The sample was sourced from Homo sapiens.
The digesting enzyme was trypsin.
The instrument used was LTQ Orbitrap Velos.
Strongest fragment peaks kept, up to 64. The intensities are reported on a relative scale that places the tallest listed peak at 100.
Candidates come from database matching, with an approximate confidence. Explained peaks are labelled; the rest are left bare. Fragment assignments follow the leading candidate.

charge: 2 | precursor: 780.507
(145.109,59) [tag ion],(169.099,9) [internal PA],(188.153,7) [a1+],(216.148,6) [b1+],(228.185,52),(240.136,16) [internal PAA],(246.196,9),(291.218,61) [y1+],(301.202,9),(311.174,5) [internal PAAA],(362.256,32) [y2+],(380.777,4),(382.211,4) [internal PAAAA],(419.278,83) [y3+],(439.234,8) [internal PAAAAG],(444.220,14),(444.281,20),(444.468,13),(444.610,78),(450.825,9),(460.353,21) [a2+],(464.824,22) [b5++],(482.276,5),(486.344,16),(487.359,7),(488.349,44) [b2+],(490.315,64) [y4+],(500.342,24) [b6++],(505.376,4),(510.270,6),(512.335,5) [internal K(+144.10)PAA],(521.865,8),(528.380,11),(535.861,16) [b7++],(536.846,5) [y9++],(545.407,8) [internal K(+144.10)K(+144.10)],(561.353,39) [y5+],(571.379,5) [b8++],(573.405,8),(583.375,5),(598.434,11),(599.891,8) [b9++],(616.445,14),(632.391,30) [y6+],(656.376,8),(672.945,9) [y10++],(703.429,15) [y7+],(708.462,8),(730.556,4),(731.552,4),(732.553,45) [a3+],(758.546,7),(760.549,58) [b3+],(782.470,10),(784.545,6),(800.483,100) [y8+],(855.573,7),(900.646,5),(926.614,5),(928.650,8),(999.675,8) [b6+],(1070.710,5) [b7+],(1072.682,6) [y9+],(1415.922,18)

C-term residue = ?
Lysine, written K.

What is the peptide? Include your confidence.
* (+144.10)-AK(+144.10)K(+144.10)PAAAAGAK(+144.10) (99%)

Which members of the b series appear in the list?
b1, b2, b3, b5, b6, b7, b8 and b9.

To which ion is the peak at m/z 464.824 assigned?
The signal at m/z 464.824 corresponds to b5++, namely the first 5 residues (AKKPA), charge 2+.

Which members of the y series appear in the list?
y1, y2, y3, y4, y5, y6, y7, y8, y9 and y10.